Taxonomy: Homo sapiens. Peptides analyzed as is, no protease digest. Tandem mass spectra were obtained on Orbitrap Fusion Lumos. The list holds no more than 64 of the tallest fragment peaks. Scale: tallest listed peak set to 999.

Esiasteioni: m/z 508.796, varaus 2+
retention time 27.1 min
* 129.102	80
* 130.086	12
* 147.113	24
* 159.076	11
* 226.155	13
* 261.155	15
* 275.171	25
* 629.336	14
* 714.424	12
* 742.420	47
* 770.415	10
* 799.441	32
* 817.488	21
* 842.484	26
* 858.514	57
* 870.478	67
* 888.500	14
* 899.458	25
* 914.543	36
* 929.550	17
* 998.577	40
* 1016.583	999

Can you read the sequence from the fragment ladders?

The precursor, m/z 508.796 with charge state 2+, has neutral mass 1015.577 Da.

y ions in order from the C-terminus, measured from water plus a proton (19.018):
y1 147.113: +128.095 = K
y 275.171: +128.058 = a gap that could be Q, or A + G
y 858.514: +583.343 = an unassigned stretch
y 929.550: +71.036 = A
MH+ - last y ion: 87.03 = S

Take a proton (1.007) as the start and read the b series from the N-terminus:
b2 159.076: +158.069 = a gap that could be A + S, or G + T
b 629.336: +470.260 = an unassigned stretch
b 742.420: +113.084 = L/I
b 799.441: +57.021 = G
b 870.478: +71.037 = A
Last b ion to MH+ minus water: 128.10 = K

Together the steps give SA[470.260]LGAK, with each open stretch written as its mass. Mass does not tell L from I, so L stands for either.

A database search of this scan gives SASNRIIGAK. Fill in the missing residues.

The gap of 470.260 is SNRI, calculated 470.260.
Calculated mass 1015.577 Da; observed 1015.577 Da.

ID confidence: 99%
Interpreted peaks: 147.113 (y1), 275.171 (y3), 858.514 (y8), 929.550 (y9), 159.076 (b2), 629.336 (b6), 742.420 (b7), 799.441 (b8), 870.478 (b9), 129.102 (y1-H2O), 130.086 (y1-NH3), 714.424 (a7), 842.484 (a9), 1016.583 (precursor)